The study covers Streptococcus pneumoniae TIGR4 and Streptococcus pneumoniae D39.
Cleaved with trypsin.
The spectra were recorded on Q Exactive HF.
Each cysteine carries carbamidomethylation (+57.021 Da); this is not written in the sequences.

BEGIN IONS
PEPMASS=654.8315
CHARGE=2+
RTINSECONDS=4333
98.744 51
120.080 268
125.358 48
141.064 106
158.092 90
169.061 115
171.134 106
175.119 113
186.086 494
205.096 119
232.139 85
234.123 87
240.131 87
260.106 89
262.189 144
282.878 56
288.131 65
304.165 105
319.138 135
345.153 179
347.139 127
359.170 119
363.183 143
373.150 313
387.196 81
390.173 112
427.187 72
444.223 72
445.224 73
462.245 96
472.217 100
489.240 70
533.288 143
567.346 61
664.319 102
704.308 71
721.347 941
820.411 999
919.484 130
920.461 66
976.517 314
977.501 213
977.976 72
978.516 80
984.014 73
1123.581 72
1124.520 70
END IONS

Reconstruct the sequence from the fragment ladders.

Taking the precursor at m/z 654.8315 with its charge of 2+, we get a neutral mass of 1307.648 Da.

y series, read from the C-terminus, beginning at water plus a proton (19.018):
y1 175.119: +156.101 = R
y2 232.139: +57.020 = G
y3 363.183: +131.044 = M
y4 462.245: +99.062 = V
y5 533.288: +71.043 = A
y6 664.319: +131.031 = M
y7 721.347: +57.028 = G
y8 820.411: +99.064 = V
y9 919.484: +99.073 = V
y10 976.517: +57.033 = G
y11 1123.581: +147.064 = F
MH+ minus the last y ion: 185.07 = maybe A + N, or G + Q; order not shown

The b ladder begins at 1.007 (a proton) and is read from the N-terminus:
b2 186.086: +185.079 = maybe A + N, or G + Q; order not shown
b4 390.173: +204.087 = maybe F + G; order not shown
b5 489.240: +99.067 = V

These singly charged ions give only part of the sequence: [185.079]FGVVGMAVMGR.

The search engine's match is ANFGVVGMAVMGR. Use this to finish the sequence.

185.079: AN, 185.080 by calculation
Total: 1307.648 Da calculated, 1307.648 Da from the precursor.

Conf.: firm, 99%
Fragment matches:
mz,ion
120.080,imm F
158.092,a2
169.061,b2-NH3
175.119,y1
186.086,b2
205.096,internal-FG
232.139,y2
260.106,internal-GMA
304.165,internal-FGV
319.138,internal-NFG
363.183,y3
373.150,b4-NH3
390.173,b4
445.224,y4-NH3
462.245,y4
472.217,b5-NH3
489.240,b5
533.288,y5
664.319,y6
704.308,y7-NH3
721.347,y7
820.411,y8
919.484,y9
976.517,y10
1123.581,y11